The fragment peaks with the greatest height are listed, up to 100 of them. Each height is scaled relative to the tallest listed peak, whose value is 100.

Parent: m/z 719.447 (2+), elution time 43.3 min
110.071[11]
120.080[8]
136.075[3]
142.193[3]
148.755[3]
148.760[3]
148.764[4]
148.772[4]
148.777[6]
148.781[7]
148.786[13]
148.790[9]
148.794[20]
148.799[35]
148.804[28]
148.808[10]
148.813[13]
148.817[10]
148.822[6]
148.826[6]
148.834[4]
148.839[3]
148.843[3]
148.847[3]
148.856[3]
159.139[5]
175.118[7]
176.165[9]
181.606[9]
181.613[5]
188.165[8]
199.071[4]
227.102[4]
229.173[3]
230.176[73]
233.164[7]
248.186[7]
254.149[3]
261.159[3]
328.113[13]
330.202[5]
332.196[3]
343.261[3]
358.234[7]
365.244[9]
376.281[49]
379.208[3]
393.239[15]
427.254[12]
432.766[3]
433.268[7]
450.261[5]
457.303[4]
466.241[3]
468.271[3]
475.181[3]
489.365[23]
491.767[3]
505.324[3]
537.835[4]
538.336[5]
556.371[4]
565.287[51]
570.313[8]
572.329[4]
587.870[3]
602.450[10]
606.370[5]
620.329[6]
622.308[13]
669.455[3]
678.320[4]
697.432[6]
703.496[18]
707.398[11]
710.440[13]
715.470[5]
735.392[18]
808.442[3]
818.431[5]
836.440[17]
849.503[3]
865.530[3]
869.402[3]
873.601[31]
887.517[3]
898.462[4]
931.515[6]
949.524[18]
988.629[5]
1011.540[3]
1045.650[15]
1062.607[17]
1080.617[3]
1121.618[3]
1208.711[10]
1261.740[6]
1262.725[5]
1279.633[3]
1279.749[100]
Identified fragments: 136.08 = immonium Y | 365.24 = a1 | 376.28 = y1 | 393.24 = b1 | 450.26 = b2 | 489.37 = y2 | 565.29 = b3 | 602.45 = y3 | 622.31 = b4 | 703.50 = y4 | 707.40 = a5 | 710.44 = prec-H2O++ | 735.39 = b5 | 808.44 = a6 | 818.43 = b6-H2O | 836.44 = b6 | 873.60 = y6 | 931.52 = b7-H2O | 949.52 = b7 | 988.63 = y7 | 1045.65 = y8 | 1062.61 = b8
Suggested sequence: (tmt)-YGDGITLIK(tmt)
Probability correct: 99%
Molecular formula: C61[13C]8H114N12[15N]2O18
Intensity explained: 36%
Cleavages seen: 8 of 8
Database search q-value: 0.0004
Taxon: Escherichia coli

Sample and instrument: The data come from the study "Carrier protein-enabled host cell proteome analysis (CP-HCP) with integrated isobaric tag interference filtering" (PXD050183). The material is from Escherichia coli. Digest: trypsin. Instrument used: Orbitrap Fusion. Fragmentation used: HCD.